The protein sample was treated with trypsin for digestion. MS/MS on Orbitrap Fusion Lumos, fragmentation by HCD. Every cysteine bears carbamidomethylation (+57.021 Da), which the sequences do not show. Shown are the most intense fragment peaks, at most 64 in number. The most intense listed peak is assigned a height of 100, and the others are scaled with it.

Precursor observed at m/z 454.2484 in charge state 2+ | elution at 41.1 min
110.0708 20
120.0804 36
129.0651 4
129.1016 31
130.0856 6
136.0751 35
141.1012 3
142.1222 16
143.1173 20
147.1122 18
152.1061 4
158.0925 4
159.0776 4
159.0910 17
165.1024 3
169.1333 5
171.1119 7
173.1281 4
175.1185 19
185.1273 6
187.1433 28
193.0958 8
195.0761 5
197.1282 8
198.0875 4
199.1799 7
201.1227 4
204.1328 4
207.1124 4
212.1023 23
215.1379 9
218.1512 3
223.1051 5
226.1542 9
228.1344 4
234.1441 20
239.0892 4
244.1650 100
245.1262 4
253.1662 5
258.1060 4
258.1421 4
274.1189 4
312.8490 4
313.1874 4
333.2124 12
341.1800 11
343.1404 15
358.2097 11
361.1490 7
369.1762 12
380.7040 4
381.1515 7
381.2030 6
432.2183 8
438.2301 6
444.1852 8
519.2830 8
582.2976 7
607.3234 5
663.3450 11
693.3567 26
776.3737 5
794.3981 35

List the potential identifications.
{"ITSSWVSK": "near certain, 99%"}

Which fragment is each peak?
794.3981: y7, 129.1016: y1-H2O, 187.1433: a2, 693.3567: y6, 234.1441: y2, 147.1122: y1, 159.0910: Imm-W, 343.1404: internal SSW-H2O, 333.2124: y3, 215.1379: b2, 197.1282: b2-H2O, 361.1490: internal SSW, 130.0856: y1-NH3

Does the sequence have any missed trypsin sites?
None present.

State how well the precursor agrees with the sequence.
The expected m/z is 454.2478, making the error +1.3 ppm.

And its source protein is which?
Endoglucanase 6 (At1g64390, Q42059), residues 534 to 541 (shared; other genes: 3).

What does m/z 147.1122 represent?
It is y1 at m/z 147.1122: the last residue (K), charge 1+.